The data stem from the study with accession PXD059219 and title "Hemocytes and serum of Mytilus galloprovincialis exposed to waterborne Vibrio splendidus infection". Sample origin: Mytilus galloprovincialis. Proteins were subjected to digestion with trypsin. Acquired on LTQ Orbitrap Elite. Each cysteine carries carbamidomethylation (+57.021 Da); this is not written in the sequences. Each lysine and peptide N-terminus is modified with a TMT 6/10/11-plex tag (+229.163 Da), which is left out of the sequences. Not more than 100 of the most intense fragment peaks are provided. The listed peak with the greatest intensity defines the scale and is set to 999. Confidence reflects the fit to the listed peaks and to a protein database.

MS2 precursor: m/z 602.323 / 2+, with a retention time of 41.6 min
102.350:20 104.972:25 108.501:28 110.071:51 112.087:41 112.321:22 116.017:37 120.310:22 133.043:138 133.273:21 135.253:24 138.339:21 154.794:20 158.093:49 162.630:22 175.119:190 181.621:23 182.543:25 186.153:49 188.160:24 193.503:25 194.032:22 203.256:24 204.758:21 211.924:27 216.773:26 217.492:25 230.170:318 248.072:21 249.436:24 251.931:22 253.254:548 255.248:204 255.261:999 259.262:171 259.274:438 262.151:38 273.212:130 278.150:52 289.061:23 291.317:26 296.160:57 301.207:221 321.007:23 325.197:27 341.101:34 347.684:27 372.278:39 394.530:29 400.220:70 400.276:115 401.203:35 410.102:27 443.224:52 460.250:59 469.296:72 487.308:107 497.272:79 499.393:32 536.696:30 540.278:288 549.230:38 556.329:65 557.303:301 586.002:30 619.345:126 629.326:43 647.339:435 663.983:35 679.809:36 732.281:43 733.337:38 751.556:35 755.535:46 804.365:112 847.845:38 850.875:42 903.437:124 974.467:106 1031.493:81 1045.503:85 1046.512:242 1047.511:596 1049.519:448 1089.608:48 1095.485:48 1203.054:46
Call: AVSCPPTSR
Confidence in the match: near certain, 99%
Modifications: only the fixed ones
Theoretical neutral mass: 1202.6280 Da
Intensity explained: 36%
Backbone bonds with an ion: 7 of 8
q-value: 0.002
Observed mass: 1202.631 Da
Order not fixed by the main ion series: P6-T7
Fragment annotation:
112.087: Imm-R-NH3
133.043: Imm-C(cam)
158.093: y1-NH3
175.119: y1
230.170: intact tag
262.151: y2
273.212: a1
278.150: PPT-H2O internal
296.160: PPT internal
301.207: b1
372.278: a2
400.276: b2
443.224: y4-NH3
460.250: y4
469.296: b3-H2O
487.308: b3
540.278: y5-NH3
557.303: y5
619.345: a4
629.326: b4-H2O
647.339: b4
804.365: y7
903.437: y8